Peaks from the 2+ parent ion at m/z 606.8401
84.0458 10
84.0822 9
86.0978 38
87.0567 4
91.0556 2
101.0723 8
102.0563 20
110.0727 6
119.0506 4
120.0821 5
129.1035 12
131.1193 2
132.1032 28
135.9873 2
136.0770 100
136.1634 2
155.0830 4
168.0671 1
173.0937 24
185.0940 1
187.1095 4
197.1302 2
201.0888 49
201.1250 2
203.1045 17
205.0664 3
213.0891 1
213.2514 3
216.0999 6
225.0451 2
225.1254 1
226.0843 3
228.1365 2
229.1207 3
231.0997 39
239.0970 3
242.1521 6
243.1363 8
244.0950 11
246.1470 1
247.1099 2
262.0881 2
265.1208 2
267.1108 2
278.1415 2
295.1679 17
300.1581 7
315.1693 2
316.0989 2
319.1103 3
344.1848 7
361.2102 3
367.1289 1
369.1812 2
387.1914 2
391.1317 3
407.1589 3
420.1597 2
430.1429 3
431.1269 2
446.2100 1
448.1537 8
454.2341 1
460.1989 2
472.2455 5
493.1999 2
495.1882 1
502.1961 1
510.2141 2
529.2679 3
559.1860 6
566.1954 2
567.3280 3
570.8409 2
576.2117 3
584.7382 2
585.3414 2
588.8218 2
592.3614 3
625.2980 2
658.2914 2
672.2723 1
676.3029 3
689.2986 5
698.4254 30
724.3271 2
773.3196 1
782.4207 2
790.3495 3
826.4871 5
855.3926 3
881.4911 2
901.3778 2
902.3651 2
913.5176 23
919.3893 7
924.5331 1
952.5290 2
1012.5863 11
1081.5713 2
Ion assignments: 201.0888 [b2], 86.0978 [imm. L/I], 698.4254 [y6], 132.1032 [y1], 173.0937 [a2], 913.5176 [y8], 102.0563 [imm. E], 1012.5863 [y9], 84.0458 [imm. E-H2O], 243.1363 [y2-H2O], 101.0723 [imm. Q], 300.1581 [b3], 826.4871 [y7], 567.3280 [PRLAE internal], 952.5290 [b9], 881.4911 [b8], 369.1812 [b4-H2O], 387.1914 [b4], 315.1693 [VSQ internal], 1081.5713 [b10], 924.5331 [a9]
What it could be:
1. AEVSQPRLAEL [99%]
PTMs: none; Chemical formula: C52H89N15O18; Theoretical neutral mass: 1211.6510 Da; Explained intensity: 41%; Backbone bonds with an ion: 7 of 10; Taxon: Homo sapiens
Probably co-isolated: TELQGM(+15.99)NEYL, charge 2, m/z 607.28; its peaks: 231.0997 [b2], 295.1679 [y2], 344.1848 [b3], 472.2455 [b4], 529.2679 [b5], 676.3029 [b6], 790.3495 [b7], 919.3893 [b8]

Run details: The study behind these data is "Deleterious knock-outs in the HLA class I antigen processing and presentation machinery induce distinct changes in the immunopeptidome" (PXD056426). Species sampled: Homo sapiens. Recorded for this sample: strain: HAP1; material: cultured cells; extract: HLA class I immunopeptides (W6/32 immunoprecipitation). The workflow contained no protease digestion step. Instrument used: Q Exactive HF. Fragmentation used: HCD.